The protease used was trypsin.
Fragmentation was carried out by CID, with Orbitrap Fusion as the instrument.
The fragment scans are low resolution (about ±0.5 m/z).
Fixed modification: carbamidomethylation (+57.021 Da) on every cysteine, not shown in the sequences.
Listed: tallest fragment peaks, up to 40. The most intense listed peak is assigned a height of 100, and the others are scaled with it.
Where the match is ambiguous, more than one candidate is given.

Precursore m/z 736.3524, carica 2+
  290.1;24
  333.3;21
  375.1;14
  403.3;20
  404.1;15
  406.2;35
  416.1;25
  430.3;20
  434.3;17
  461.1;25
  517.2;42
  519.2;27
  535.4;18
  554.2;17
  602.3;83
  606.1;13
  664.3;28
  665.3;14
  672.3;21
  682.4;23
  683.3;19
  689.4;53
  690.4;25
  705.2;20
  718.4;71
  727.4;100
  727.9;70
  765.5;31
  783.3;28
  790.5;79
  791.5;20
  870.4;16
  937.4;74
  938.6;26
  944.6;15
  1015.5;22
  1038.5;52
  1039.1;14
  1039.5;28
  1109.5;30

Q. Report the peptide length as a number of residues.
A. It has 15 residues.

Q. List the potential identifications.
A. GFGTATFTSPSEAAK, very strong, 99%

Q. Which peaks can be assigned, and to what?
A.
* 602.3 = y6
* 689.4 = y7
* 790.5 = y8
* 937.4 = y9
* 1038.5 = y10
* 1109.5 = y11
* 434.3 = b5
* 535.4 = b6
* 682.4 = b7
* 783.3 = b8
* 870.4 = b9
* 672.3 = y7-NH3
* 416.1 = b5-H2O
* 517.2 = b6-H2O
* 664.3 = b7-H2O
* 406.2 = a5
* 727.4 = precursor-H2O++
* 665.3 = b7-H2O M+1
* 690.4 = y7 M+1
* 791.5 = y8 M+1
* 938.6 = y9 M+1

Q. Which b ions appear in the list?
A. b5, b6, b7, b8 and b9.

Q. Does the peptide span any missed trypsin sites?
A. No site was missed.